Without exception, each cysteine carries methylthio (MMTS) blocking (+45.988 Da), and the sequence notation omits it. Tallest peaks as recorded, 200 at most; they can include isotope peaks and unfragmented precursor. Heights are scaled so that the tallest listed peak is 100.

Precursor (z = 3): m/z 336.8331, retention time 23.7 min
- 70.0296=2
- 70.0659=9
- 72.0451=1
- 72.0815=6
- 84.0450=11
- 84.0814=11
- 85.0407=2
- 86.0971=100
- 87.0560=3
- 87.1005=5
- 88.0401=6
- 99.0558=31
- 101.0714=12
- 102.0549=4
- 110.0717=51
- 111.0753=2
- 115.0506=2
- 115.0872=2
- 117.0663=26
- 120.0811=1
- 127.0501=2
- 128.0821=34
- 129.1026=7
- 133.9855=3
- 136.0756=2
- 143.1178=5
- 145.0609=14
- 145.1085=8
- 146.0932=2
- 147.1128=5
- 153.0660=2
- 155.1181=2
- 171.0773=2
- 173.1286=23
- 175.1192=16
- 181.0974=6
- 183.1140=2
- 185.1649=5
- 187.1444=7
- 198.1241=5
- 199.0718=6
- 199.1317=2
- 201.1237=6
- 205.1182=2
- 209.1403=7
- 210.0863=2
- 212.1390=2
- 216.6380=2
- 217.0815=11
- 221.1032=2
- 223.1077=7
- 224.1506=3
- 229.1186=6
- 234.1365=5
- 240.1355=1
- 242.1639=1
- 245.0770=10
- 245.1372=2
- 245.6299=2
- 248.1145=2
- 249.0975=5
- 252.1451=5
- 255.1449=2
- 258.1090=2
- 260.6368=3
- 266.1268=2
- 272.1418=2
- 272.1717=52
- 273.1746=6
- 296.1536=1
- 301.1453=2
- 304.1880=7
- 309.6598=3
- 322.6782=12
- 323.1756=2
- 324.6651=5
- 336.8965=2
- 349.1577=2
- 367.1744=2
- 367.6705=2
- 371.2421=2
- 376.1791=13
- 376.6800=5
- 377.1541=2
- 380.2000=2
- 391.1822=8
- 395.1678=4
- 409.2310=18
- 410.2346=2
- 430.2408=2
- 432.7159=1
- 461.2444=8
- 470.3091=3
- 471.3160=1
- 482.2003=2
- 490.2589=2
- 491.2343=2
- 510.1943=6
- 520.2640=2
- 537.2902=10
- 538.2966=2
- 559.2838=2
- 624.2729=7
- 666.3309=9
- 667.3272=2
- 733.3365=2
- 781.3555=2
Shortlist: {"ARDEFNTR": "90%"}
Formula: C41H65N15O15 | Matched intensity: 12% | Backbone bonds with an ion: 5 of 7 | Source protein: Serine/threonine-protein kinase KSP1 (KSP1, P38691) | Protein positions: 515-522 | Observed mass: 1007.477 Da
Annotated peaks:
y1 175.1192
y4 537.2902
y5 666.3309
y6 781.3555
y6++ 391.1822
b6 733.3365
b6++ 367.1744
y4-NH3 520.2640
y4-NH3++ 260.6368
y5-H2O++ 324.6651
b5-H2O++ 301.1453
imm. E-H2O 84.0450
imm. N 87.0560
imm. D 88.0401
imm. E 102.0549
imm. F 120.0811
y4 isotope 538.2966

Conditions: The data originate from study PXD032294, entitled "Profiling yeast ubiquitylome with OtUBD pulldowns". The sample is from Saccharomyces cerevisiae. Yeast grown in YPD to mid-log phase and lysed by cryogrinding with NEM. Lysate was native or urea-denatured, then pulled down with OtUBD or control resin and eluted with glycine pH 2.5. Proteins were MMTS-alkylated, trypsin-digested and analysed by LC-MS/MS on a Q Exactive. Conditions of this sample: material: whole cell lysate, affinity pulldown eluate; medium: YPD; time: mid-exponential phase. The proteins underwent trypsin digestion. Run on Q Exactive.